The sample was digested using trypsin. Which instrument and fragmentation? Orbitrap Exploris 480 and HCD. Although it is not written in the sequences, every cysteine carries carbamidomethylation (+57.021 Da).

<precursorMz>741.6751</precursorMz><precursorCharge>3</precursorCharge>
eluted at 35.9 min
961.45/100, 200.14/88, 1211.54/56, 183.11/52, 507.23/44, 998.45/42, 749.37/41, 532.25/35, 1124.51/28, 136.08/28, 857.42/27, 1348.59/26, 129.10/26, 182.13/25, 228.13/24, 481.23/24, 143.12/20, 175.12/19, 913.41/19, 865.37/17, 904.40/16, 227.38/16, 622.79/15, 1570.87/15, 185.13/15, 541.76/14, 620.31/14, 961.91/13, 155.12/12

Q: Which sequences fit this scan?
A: QVGLENYAHSYPDELSGGMR
ID confidence: 0.99

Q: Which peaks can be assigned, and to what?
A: y9 (961.45), a2 (200.14), y11 (1211.54), y5 (507.23), y18²⁺ (998.45), y7 (749.37), y10 (1124.51), immonium Y (136.08), b8-H2O (857.42), y12 (1348.59), b2 (228.13), y9²⁺ (481.23), y1 (175.12), y16²⁺ (913.41), y16-H2O²⁺ (904.40), b11-H2O²⁺ (622.79), y6 (620.31)

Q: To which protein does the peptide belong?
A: Glycine betaine/proline betaine transport system ATP-binding protein ProV (proV, P14175, Escherichia coli), residues 151 to 170.

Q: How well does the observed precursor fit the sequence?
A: -1.2 ppm, based on a calculated m/z of 741.6760.

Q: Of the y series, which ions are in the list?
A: y1, y5, y6, y7, y9, y10, y11, y12, y16 and y18.